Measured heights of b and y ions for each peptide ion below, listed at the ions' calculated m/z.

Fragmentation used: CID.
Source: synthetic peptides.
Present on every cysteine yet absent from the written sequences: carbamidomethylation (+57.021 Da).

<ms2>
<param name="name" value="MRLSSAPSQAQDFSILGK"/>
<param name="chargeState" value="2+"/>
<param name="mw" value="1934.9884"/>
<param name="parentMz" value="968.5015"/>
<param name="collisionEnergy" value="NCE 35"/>
<mz>288.149 317.218 401.233 430.302 479.742 488.265 517.334 575.297 579.290 636.804 646.334 664.403 681.357 710.338 743.387 753.854 768.389 779.430 810.396 824.931 830.419 866.938 895.449 902.981 907.488 958.477 978.525 1029.515 1106.584 1157.573 1193.616 1272.600 1290.669 1361.706 1419.669 1448.738 1506.701 1535.770 1619.785 1648.854 1732.869 1789.890</mz>
<RelativeIntensity>2 13 3 5 1 4 9 9 2 3 46 52 1 3 4 7 2 18 7 1 9 6 7 3 9 32 9 19 4 25 2 100 49 9 23 5 13 4 52 5 40 10</RelativeIntensity>
<assignment>"b2" "y3" "b3" "y4" "b9++" "b4" "y5" "b5" "b11++" "b12++" "b6" "y6" "y13++" "b13++" "b7" "b14++" "y15++" "y7" "b15++" "y16++" "b8" "b16++" "b17++" "y17++" "y8" "b9" "y9" "b10" "y10" "b11" "y11" "b12" "y12" "y13" "b13" "y14" "b14" "y15" "b15" "y16" "b16" "b17"</assignment>
</ms2>

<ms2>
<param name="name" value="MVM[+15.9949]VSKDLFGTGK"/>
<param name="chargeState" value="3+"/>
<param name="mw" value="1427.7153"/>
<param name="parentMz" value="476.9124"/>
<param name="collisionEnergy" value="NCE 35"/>
<mz>204.134 231.116 255.140 346.677 362.203 378.152 404.191 433.243 509.272 526.293 534.267 564.252 599.810 622.356 641.812 649.345 692.347 737.383 807.374 920.458</mz>
<RelativeIntensity>2 9 2 2 11 7 5 6 17 18 3 3 100 4 1 42 1 5 4 3</RelativeIntensity>
<assignment>"y2" "b2" "y5++" "b6++" "y4" "b3" "b7++" "y8++" "y5" "y10++" "b9++" "b5" "y11++" "y6" "b12++" "y12++" "b6" "y7" "b7" "b8"</assignment>
</ms2>

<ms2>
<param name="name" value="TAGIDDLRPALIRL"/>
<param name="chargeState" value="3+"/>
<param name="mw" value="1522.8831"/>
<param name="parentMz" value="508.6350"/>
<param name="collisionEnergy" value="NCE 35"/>
<mz>173.092 230.114 341.734 343.198 419.785 421.722 476.327 533.840 573.251 591.354 647.896 676.406 682.461 711.925</mz>
<RelativeIntensity>4 2 1 2 1 2 15 2 2 15 4 100 2 4</RelativeIntensity>
<assignment>"b2" "b3" "y6++" "b4" "y7++" "b8++" "y8++" "y9++" "b6" "y10++" "y11++" "y12++" "y6" "y13++"</assignment>
</ms2>

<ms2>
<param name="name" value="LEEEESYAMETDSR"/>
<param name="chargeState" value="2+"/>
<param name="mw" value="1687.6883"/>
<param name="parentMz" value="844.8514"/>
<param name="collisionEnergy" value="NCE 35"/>
<mz>243.134 262.151 372.177 377.178 405.177 478.226 501.219 594.745 607.268 630.262 659.267 717.294 723.788 738.309 788.309 809.346 880.357 951.394 972.409 1059.441 1082.435 1188.484 1211.477 1312.525 1317.526 1427.552 1446.569 1514.584</mz>
<RelativeIntensity>4 14 10 8 1 38 10 2 69 16 3 15 8 72 6 100 26 32 47 59 26 23 20 6 14 10 16 3</RelativeIntensity>
<assignment>"b2" "y2" "b3" "y3" "y7++" "y4" "b4" "y10++" "y5" "b5" "y11++" "b6" "y12++" "y6" "y13++" "y7" "b7" "b8" "y8" "y9" "b9" "y10" "b10" "b11" "y11" "b12" "y12" "b13"</assignment>
</ms2>